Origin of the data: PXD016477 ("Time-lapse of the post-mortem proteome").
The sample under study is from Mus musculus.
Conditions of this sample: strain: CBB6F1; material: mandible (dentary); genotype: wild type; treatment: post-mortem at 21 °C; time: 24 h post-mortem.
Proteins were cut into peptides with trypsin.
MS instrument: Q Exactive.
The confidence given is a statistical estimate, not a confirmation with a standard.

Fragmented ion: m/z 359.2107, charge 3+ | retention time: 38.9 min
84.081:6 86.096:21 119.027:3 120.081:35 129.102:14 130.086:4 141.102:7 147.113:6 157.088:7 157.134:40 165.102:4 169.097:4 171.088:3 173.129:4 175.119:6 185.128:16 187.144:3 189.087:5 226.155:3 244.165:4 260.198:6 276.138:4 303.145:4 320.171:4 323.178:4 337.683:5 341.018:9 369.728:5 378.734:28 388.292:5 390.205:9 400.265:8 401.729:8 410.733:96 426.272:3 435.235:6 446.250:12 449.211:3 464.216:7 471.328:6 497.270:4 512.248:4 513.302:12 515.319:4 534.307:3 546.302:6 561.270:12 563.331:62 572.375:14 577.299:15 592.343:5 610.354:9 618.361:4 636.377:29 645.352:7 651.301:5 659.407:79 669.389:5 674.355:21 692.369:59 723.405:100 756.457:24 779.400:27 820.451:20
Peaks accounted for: 84.08 immonium K-NH3, 86.10 immonium L/I, 129.10 y1-H2O+, 130.09 y1-NH3+, 147.11 y1+, 157.13 a2+, 185.13 b2+, 260.20 y2+, 378.73 y7-CH4SO++, 388.29 y3+, 401.73 y7-H2O++, 410.73 y7++, 446.25 y8++, 464.22 int(STM[+15.9949]K), 471.33 y4-CH4SO+, 561.27 int(PSTM[+15.9949]K), 572.38 y5-CH4SO+, 618.36 y5-H2O+, 636.38 y5+, 659.41 y6-CH4SO+, 674.36 int(PSTM[+15.9949]KI), 723.41 y6+, 756.46 y7-CH4SO+, 820.45 y7+
Best candidate: ALAPSTM[+15.9949]KIK (99%)
PTMs: oxidation on M7; Theoretical neutral mass: 1074.6107 Da; Mass error: -0.4 ppm; Share of listed intensity explained: 60%; Bonds covered: 7 of 9; Cleavage: one end was not made by the enzyme